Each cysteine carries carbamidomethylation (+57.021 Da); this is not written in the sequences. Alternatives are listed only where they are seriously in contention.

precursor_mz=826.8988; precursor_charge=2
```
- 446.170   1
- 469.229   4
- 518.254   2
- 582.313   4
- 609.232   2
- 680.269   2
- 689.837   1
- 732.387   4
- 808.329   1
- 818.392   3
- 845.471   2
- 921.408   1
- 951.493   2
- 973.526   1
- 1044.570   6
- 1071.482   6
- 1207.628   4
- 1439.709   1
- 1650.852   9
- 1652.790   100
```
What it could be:
* AENMYAQIK(+86.04)DEVR [90%]
PTMs: hydroxyisobutyrylation on K9
Formula: C70H113N19O25S
Mass error: -2.7 ppm
Intensity explained: 82%
Backbone bonds with an ion: 6 of 12
Fragment assignments:
```
- 446.170   1 <b4>
- 469.229   4 <?>
- 518.254   2 <y4>
- 582.313   4 <?>
- 609.232   2 <b5>
- 680.269   2 <b6>
- 689.837   1 <?>
- 732.387   4 <y5>
- 808.329   1 <b7>
- 818.392   3 <prec-NH3^2+>
- 845.471   2 <y6>
- 921.408   1 <b8>
- 951.493   2 <?>
- 973.526   1 <y7>
- 1044.570   6 <y8>
- 1071.482   6 <?>
- 1207.628   4 <y9>
- 1439.709   1 <?>
- 1650.852   9 <?>
- 1652.790   100 <prec>
```

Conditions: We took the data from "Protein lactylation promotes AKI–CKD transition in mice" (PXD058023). This sample is of Mus musculus origin. The enzyme used for digestion was trypsin. The experiment used timsTOF Pro as its mass spectrometer. Fragment m/z values are singly charged equivalents where a charge could be assigned, and as recorded otherwise.